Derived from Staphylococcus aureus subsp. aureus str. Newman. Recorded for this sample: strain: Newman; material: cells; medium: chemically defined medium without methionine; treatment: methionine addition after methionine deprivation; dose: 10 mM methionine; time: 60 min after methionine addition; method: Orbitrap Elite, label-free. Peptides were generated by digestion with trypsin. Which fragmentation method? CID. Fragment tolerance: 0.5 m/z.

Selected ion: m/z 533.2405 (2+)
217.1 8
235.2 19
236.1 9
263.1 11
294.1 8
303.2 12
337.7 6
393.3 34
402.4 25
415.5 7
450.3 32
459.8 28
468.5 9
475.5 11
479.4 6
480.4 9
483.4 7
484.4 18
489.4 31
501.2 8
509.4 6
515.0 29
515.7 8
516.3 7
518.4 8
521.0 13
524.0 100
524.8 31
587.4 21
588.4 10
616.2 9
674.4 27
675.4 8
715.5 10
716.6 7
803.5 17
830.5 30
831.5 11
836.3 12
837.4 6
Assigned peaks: precursor-18(2+) = 524.0 | y6-18(2+) = 393.3 | y3 = 450.3 | y7(2+) = 459.8 | y5 = 674.4 | y6(2+) = 402.4 | y4 = 587.4 | a2 = 235.2 | y6 = 803.5 | y2 = 303.2 | b2 = 263.1 | y4 iso1 = 588.4 | b5 = 616.2 | y5 iso1 = 675.4 | y4(2+) = 294.1 | y5(2+) = 337.7 | b4 = 479.4
Best candidate: FDESHFQR
Estimated probability: 99%
Modifications: none
Molecular formula: C47H64N14O15
Monoisotopic mass: 1064.4676 Da
Precursor error: -1.0 ppm
Explained intensity: 56%
Protein match: Uncharacterized protein (NWMN_1493, A0A0H3KD15)
Measured neutral mass: 1064.466 Da